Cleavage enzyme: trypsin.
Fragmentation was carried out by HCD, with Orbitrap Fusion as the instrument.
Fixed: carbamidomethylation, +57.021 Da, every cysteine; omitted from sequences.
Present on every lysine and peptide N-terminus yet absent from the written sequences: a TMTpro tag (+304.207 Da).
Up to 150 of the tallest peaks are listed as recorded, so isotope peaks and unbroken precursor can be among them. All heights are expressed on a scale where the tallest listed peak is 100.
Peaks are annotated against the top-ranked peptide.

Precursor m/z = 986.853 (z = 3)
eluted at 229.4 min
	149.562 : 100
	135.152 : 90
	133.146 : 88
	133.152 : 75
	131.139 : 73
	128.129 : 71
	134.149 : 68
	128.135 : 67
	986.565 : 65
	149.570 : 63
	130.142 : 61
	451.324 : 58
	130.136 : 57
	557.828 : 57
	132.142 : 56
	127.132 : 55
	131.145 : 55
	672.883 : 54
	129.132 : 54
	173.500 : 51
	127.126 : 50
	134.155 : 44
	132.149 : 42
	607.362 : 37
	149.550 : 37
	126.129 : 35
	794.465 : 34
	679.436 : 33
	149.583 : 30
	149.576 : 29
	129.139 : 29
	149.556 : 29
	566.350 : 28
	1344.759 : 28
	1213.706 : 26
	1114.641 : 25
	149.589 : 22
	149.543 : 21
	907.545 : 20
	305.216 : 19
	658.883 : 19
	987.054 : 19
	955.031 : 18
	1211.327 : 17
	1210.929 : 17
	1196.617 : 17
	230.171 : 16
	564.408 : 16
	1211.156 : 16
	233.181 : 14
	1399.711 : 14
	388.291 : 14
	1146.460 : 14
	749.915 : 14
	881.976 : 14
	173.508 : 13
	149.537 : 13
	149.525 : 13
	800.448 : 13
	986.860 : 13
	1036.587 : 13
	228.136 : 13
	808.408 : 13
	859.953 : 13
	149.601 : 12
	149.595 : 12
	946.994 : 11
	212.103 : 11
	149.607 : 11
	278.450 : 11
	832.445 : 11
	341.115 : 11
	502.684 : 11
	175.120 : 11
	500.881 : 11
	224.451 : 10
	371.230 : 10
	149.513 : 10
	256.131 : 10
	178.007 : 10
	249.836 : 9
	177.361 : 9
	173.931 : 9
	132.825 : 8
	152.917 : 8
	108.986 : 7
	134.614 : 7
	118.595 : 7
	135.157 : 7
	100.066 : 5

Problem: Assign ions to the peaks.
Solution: 451.324 -> y(1), 566.350 -> y(2), 679.436 -> y(3), 794.465 -> y(4), 907.545 -> y(5), 1036.587 -> y(6), 1196.617 -> y(7), 1114.641 -> b(4), 557.828 -> b(4) 2+, 1213.706 -> b(5), 607.362 -> b(5) 2+, 1344.759 -> b(6), 672.883 -> b(6) 2+, 749.915 -> b(8) 2+, 800.448 -> b(9) 2+, 881.976 -> b(10) 2+, 986.860 -> precursor 3+, 256.131 -> int(PGT), 305.216 -> cleaved tag, 126.129 -> reporter ion, 127.126 -> reporter ion, 127.132 -> reporter ion, 128.129 -> reporter ion, 128.135 -> reporter ion, 129.132 -> reporter ion, 129.139 -> reporter ion, 130.136 -> reporter ion, 130.142 -> reporter ion, 131.139 -> reporter ion, 131.145 -> reporter ion, 132.142 -> reporter ion, 132.149 -> reporter ion, 133.146 -> reporter ion, 133.152 -> reporter ion, 134.149 -> reporter ion, 134.155 -> reporter ion, 135.152 -> reporter ion, 135.157 -> reporter ion

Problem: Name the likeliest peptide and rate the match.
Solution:
1. FKDDVMPGTYCEIDLDK [0.99]

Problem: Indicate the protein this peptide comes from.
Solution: Transmembrane 9 superfamily member 3 (Tm9sf3, Q9ET30), residues 96 to 112.

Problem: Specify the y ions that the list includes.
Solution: y1, y2, y3, y4, y5, y6 and y7.